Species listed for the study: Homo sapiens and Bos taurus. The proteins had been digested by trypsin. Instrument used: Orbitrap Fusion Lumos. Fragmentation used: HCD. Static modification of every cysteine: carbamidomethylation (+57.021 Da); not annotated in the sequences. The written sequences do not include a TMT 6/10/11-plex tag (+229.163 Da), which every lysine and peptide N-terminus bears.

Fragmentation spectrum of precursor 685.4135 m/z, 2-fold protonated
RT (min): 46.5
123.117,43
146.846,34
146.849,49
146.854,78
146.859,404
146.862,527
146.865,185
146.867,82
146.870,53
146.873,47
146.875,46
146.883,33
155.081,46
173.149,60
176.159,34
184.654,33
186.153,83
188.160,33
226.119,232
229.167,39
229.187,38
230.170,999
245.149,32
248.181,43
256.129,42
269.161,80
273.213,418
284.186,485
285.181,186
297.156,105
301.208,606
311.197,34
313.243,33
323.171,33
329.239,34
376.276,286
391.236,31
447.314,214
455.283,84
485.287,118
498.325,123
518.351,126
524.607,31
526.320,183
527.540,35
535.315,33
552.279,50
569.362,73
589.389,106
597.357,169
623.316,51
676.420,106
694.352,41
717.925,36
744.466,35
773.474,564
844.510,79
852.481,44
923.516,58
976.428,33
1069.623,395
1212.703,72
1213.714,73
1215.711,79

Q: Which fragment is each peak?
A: y1 +K (376.28) | y2 +A (447.31) | y3 +A (518.35) | y4 +A (589.39) | y5 +S (676.42) | y6 +P (773.47) | y7 +A (844.51) | y10 +PGA (1069.62) | y10++ (535.32) | b1 +A (301.21) | b3 +PG (455.28) | b4 +A (526.32) | b5 +A (597.36) | b8 +PSA (852.48) | b9 +A (923.52) | a1 (273.21) | a4 (498.33) | a5 (569.36) | PG internal (155.08) | PGA internal (226.12) | APS internal (256.13) | PGAA internal (297.16) | cleaved tag (230.17)

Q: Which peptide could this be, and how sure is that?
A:
1. APGAAPSAAAK | almost certain

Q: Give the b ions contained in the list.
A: b1, b3, b4, b5, b8 and b9.

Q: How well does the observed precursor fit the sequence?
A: Against the calculated m/z of 685.4138, the error is -0.5 ppm.

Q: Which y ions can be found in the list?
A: y1, y2, y3, y4, y5, y6, y7 and y10.

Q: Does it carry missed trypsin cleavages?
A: The peptide contains none.